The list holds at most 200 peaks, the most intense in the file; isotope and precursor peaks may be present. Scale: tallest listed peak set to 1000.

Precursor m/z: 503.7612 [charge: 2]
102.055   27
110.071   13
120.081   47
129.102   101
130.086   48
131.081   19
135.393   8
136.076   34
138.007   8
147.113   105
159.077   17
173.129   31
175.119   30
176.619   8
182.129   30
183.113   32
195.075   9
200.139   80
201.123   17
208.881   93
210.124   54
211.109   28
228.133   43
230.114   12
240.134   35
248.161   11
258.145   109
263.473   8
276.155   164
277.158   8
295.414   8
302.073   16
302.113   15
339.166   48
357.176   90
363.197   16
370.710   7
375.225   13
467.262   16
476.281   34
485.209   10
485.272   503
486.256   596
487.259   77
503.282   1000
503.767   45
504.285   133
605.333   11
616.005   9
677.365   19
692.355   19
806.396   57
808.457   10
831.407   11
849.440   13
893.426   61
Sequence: LSNSEITSR (prob. 0.90)
Elemental formula: C40H71N13O17
Calculated monoisotopic mass: 1005.5091 Da
Intensity explained: 8%
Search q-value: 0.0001
From protein: Uncharacterized protein (BSQ49_12475, A0A3S6QXV3)
Species: Liquorilactobacillus hordei
Precursor neutral mass: 1005.508 Da
What each peak is: 102.055 (imm. E), 173.129 (a2), 175.119 (y1), 183.113 (b2-H2O), 201.123 (b2), 363.197 (y3), 476.281 (y4), 692.355 (y6), 806.396 (y7), 893.426 (y8)

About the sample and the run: Cultures TCA-precipitated, acetone washed, urea lysis with glass-bead disruption, DTT reduction, chloroacetamide alkylation, trypsin digestion, C18 desalting; nanoLC C18 120 min gradient on Q Exactive HF, data-dependent HCD, label-free. The peptides result from digestion with trypsin. Instrument: Q Exactive HF; fragmentation: HCD.